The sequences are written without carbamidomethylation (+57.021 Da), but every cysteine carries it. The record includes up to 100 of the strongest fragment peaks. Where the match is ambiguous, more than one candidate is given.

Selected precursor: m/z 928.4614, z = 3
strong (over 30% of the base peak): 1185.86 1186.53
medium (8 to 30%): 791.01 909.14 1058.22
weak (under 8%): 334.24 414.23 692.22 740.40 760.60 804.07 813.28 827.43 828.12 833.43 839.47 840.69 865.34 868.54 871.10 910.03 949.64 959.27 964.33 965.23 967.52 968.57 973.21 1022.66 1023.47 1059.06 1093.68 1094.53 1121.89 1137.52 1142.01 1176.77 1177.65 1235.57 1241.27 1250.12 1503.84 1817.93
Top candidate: GDIQPSAAVQPLSHPSGSGEPEAQQPAK [99%]
Molecular formula: C118H187N35O43
Theoretical neutral mass: 2782.3522 Da
Intensity explained: 67%
Bonds covered: 10 of 27
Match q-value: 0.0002
Stretches of unproven order: G1-I3, P11-L12, S13-E20, P21-K28
Marked peaks:
791.01 → y24^3
804.07 → y16^2
833.43 → y25^3
868.54 → y8
909.14 → y18^2
967.52 → b10
968.57 → b10+i
973.21 → y19^2
1022.66 → y20^2
1058.22 → y21^2
1093.68 → y22^2
1137.52 → y23^2
1176.77 → y24-H2O^2
1185.86 → y24^2

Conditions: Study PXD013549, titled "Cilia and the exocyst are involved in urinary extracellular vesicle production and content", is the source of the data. The sample analysed here came from Canis lupus familiaris. EVs from conditioned medium isolated by differential ultracentrifugation (143,000 x g); reduced, alkylated, trypsin-digested with deoxycholate, Strata-X cleanup; nano-LC C18 5–50% acetonitrile gradient on Orbitrap Elite. Sample conditions: strain: MDCK; material: extracellular vesicles from conditioned medium; medium: MEM with 5% exosome-depleted FBS; extract: ultracentrifugation pellet, tryptic digest. The digestion used trypsin. The instrument was LTQ Orbitrap Elite. Fragment m/z values are accurate only to about 0.5.